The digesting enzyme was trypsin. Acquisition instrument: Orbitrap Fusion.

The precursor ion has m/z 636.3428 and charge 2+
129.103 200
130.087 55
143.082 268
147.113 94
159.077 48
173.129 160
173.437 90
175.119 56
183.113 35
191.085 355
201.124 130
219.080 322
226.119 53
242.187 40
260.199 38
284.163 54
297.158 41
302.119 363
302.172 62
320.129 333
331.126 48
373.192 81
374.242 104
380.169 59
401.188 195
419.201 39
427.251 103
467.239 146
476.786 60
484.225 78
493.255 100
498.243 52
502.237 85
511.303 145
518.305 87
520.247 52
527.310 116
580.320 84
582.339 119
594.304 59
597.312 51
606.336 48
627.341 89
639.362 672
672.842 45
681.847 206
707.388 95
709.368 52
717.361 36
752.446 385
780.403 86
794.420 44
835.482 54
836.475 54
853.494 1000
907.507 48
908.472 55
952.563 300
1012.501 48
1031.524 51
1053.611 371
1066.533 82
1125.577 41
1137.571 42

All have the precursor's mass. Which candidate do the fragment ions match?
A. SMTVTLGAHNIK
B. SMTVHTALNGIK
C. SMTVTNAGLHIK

A, sequence SMTVTLGAHNIK. b and y ions that find a matching peak: 19 for A, 13 for B and 15 for C.

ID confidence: 99%
Interpreted peaks: y1-18 = 129.10; y1-17 = 130.09; y1 = 147.11; TV-28 internal = 173.13; TV-18 internal = 183.11; a2 = 191.09; TV internal = 201.12; b2 = 219.08; y2-18 = 242.19; y2 = 260.20; TVT-18 internal = 284.16; b3-18 = 302.12; TVT internal = 302.17; b3 = 320.13; y3 = 374.24; GAHN internal = 380.17; b4-18 = 401.19; b4 = 419.20; y8(2+) = 427.25; y9(2+) = 476.79; b10-17(2+) = 498.24; b5-18 = 502.24; y4 = 511.30; y10-18(2+) = 518.31; b5 = 520.25; y10(2+) = 527.31; y5 = 582.34; precursor-18(2+) = 627.34; y6 = 639.36; y7 = 752.45; y8-18 = 835.48; y8-17 = 836.48; y8 = 853.49; y9 = 952.56; b10 = 1012.50; y10 = 1053.61; b11 = 1125.58